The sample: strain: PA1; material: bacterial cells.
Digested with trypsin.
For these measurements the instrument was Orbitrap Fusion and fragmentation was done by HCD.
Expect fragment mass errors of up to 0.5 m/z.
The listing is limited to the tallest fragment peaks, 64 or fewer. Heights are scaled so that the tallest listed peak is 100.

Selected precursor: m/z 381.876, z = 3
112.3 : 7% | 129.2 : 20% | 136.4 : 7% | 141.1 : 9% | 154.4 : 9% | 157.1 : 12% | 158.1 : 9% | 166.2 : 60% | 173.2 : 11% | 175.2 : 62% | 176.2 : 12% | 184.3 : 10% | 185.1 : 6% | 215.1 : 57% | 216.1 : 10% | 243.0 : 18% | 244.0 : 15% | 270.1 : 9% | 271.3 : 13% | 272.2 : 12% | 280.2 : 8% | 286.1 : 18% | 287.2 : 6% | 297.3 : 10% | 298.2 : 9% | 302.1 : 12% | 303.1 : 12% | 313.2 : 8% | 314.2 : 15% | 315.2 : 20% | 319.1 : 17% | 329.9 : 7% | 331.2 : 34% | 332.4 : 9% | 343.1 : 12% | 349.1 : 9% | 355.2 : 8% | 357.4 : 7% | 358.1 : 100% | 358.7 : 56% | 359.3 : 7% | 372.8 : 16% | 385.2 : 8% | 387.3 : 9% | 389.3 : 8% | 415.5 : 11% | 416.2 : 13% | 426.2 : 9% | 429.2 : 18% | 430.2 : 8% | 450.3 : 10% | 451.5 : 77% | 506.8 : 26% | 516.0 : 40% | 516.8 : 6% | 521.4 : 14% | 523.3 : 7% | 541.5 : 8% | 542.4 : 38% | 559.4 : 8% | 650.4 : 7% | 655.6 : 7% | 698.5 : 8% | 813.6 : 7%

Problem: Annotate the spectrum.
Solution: y1 175.2, y2 331.2, y2²⁺ 166.2, y4 559.4, y4²⁺ 280.2, y5²⁺ 329.9, y6²⁺ 358.1, y8²⁺ 451.5, y9²⁺ 516.0, b2 243.0, b4 429.2, b7 698.5, y2-H2O 313.2, a2 215.1, a3 286.1, b3 or y2-NH3 314.2

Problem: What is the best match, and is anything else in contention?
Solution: {"LEADGVIDRR": "almost certain"}

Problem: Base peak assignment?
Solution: The ion observed at m/z 358.1 is y6²⁺. It represents the last 6 residues (GVIDRR), charge 2+.

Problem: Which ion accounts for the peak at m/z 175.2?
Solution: The ion observed at m/z 175.2 is y1. It represents the last residue (R), charge 1+.